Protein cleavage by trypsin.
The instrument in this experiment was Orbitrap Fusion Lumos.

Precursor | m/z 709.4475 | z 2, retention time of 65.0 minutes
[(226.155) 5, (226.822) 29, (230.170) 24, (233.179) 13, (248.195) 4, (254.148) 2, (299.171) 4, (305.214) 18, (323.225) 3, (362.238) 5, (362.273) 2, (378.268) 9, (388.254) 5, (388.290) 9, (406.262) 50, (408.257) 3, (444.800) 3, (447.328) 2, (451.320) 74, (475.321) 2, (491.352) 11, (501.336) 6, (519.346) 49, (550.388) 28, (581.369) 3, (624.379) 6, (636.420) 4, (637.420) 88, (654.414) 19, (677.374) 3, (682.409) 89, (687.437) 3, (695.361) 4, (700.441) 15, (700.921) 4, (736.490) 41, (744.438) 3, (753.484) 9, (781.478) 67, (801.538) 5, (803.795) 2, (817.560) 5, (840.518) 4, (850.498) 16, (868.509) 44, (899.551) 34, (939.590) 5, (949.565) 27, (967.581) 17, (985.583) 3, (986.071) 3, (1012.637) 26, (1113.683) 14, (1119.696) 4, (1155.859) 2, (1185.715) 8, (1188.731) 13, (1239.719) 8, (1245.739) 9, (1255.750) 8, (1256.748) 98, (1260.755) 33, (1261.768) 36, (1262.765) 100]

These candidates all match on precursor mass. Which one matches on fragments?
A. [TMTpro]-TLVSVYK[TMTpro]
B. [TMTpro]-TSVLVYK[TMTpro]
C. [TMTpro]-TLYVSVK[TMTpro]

C, peptide [TMTpro]-TLYVSVK[TMTpro].

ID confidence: secure
Marked peaks: 305.21: whole tag, 378.27: a1, 406.26: b1, 451.32: y1, 491.35: a2, 501.34: b2-H2O, 519.35: b2, 550.39: y2, 637.42: y3, 654.41: a3, 682.41: b3, 700.44: precursor-H2O(2+), 736.49: y4, 753.48: a4, 781.48: b4, 840.52: a5, 850.50: b5-H2O, 868.51: b5, 899.55: y5, 949.57: b6-H2O, 967.58: b6, 1012.64: y6